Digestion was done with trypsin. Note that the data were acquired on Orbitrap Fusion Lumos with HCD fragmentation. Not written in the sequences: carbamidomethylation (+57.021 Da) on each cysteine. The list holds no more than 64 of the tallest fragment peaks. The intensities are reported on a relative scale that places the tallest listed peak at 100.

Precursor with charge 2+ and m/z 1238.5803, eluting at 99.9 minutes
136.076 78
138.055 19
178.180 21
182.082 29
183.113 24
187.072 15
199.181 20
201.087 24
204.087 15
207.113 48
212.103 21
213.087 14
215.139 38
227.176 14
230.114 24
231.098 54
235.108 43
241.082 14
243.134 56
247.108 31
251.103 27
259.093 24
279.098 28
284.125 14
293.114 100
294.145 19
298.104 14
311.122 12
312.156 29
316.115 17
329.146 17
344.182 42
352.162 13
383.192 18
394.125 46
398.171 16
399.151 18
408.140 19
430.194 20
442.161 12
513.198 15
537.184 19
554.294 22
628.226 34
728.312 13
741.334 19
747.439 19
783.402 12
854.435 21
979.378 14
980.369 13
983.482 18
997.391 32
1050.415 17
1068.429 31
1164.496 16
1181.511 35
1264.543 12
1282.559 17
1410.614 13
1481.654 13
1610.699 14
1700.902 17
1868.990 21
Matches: {"AYYDDPNGTALTQAEVTELIEY": "99%"}
Modified residues: none
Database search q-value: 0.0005
Stretches of unproven order: A1-Y2, P6-T9, V16-I20
Peaks accounted for:
  136.076 imm Y
  182.082 y1
  207.113 a2
  212.103 internal GTA-H2O
  230.114 internal GTA
  235.108 b2
  293.114 y2-H2O
  311.122 y2
  329.146 internal QAE
  344.182 internal TEL
  394.125 internal YDD
  398.171 b3
  430.194 internal TQAE
  442.161 internal YYD
  513.198 b4
  554.294 internal PNGTAL
  628.226 b5
  979.378 b9-H2O
  980.369 b9-NH3
  997.391 b9
  1050.415 b10-H2O
  1068.429 b10
  1181.511 b11
  1264.543 b12-H2O
  1282.559 b12
  1410.614 b13
  1481.654 b14
  1610.699 b15